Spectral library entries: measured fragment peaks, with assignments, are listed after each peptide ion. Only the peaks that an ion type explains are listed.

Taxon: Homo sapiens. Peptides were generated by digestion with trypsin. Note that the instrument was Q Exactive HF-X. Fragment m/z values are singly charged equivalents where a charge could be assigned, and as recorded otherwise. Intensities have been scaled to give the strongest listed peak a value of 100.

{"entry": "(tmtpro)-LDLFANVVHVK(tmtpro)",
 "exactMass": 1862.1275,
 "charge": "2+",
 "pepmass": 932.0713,
 "Mz": [110.072,120.081,209.140,237.135,305.214,336.203,390.304,418.299,451.320,533.326,550.389,618.418,646.411,687.448,765.483,786.517,793.479,864.517,885.585,950.564,978.559,999.627,1049.632,1070.666,1077.627,1159.667,1176.697,1217.736,1285.763,1313.755,1330.818,1412.823,1445.845,1863.139],
 "relInt": [46,8,5,8,26,5,16,32,96,76,63,5,43,100,10,37,46,36,12,8,70,14,11,17,71,5,63,11,8,30,16,12,9,72],
 "assignment": ["immonium H","immonium F","internal VH-CO","internal VH","cleaved tag","internal VVH","a1+","b1+","y1+","b2+","y2+","a3+","b3+","y3+","a4+","y4+","b4+","b5+","y5+","a6+","b6+","y6+","a7+","y7+","b7+","b8-NH3+","b8+","y8+","a9+","b9+","y9+","b10+","y10+","precursor+"]}
P(correct): 0.99

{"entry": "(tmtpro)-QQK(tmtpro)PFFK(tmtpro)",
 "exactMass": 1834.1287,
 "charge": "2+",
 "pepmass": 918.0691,
 "Mz": [305.214,405.277,433.274,451.321,533.339,561.334,598.391,745.461,824.501,842.511,909.560,965.641,993.637,1209.760,1237.762,1274.819,1356.835,1384.827,1385.847],
 "relInt": [60,11,34,49,4,27,25,6,5,100,5,37,69,7,8,10,7,5,5],
 "assignment": ["cleaved tag","a1+","b1+","y1+","a2+","b2+","y2+","y3+","y4-H2O+","y4+","precursor-NH3++","a3+","b3+","a5+","b5+","y5+","a6+","b6+","y6-NH3+"]}
P(correct): 0.99